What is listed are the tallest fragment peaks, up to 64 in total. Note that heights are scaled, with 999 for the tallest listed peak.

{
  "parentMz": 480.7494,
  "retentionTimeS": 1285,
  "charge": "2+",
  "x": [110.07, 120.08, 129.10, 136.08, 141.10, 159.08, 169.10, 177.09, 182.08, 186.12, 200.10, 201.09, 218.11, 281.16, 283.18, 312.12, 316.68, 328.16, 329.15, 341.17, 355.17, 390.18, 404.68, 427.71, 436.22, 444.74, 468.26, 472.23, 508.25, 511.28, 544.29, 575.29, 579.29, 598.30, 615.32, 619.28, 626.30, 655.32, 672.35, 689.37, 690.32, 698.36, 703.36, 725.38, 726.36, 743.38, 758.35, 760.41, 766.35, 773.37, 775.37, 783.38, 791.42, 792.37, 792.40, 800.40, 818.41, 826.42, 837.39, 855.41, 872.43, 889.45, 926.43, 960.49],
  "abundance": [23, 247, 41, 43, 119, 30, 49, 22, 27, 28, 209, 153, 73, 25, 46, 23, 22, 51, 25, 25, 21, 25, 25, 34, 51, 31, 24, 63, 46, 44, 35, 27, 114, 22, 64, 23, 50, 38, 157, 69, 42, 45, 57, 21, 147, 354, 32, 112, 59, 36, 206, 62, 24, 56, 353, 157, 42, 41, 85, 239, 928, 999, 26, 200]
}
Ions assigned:
218.11 → y2
792.40 → y7
889.45 → y8
169.10 → b2
468.26 → b5
615.32 → b6
743.38 → b7
436.22 → b8^2
200.10 → y2-18
201.09 → y2-17
328.16 → y3-18
329.15 → y3-17
775.37 → y7-17
872.43 → y8-17
598.30 → b6-17
725.38 → b7-18
726.36 → b7-17
427.71 → b8-17^2
141.10 → a2
472.23 → precursor-17^2
960.49 → precursor
186.12 → internal-GK
283.18 → internal-PGK
390.18 → internal-NFQ
544.29 → internal-PGKNF
672.35 → internal-PGKNFQ
120.08 → imm. F
Proposed peptides:
- APGKNFQQA (prob. 99%)
Elemental formula: C42H65N13O13
Calculated mass: 959.4825 Da
Explained intensity: 71%
Backbone bonds with an ion: 6 of 8
Species: Homo sapiens

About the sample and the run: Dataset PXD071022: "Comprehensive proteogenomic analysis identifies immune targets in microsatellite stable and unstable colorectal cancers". Derived from Homo sapiens. Recorded for this sample: material: primary tumor tissue (colon); clinical group: colorectal adenocarcinoma; extract: HLA class I peptides (W6/32 immunoprecipitation). The workflow contained no protease digestion step. Spectra were acquired on Orbitrap Ascend.